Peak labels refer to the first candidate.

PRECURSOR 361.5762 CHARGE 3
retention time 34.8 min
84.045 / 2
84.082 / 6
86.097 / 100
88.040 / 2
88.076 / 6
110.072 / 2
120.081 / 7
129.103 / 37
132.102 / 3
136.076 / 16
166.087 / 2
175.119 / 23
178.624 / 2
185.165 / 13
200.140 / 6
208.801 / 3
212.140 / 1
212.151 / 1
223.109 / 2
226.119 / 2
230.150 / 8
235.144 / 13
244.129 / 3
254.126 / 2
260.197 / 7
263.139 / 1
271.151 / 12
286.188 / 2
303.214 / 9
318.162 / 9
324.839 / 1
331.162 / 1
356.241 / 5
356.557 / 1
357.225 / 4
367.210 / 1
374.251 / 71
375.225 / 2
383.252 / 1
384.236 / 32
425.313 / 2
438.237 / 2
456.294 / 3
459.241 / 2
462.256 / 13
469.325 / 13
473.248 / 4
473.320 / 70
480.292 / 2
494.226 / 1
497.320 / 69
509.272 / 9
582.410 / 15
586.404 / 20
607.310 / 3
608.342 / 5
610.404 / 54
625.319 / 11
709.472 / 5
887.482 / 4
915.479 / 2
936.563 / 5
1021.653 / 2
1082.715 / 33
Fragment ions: 175.119 (y1 +R) | 303.214 (y2 +K) | 374.251 (y3 +A) | 473.320 (y4 +V) | 586.404 (y5 +L) | 271.151 (b2 +NR) | 384.236 (b3 +I) | 497.320 (b4 +L) | 610.404 (b5 +L) | 709.472 (b6 +V) | 286.188 (y2-NH3) | 357.225 (y3-NH3) | 456.294 (y4-NH3) | 254.126 (b2-NH3) | 367.210 (b3-NH3) | 480.292 (b4-NH3) | 356.241 (a3) | 469.325 (a4) | 582.410 (a5) | 1082.715 (prec) | 200.140 (int(AK)) | 84.082 (imm. K-NH3) | 86.097 (imm. L/I)
What it could be:
#1 NRILLVAKR (99%)
Modifications: none; Precursor mass error: -1.5 ppm; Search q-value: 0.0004; Organism: Homo sapiens

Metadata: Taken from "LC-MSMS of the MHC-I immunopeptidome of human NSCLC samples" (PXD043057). The sample analysed here came from Homo sapiens. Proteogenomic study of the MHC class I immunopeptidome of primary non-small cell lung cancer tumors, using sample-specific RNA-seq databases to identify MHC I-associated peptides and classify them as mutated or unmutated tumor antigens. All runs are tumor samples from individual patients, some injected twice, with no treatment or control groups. Sample details: material: lung tumor tissue; clinical group: non-small cell lung carcinoma; extract: MHC class I immunoprecipitation (W6/32), eluted peptides. The analysis was done without digesting the sample with a protease. Instrument used: orbitrap.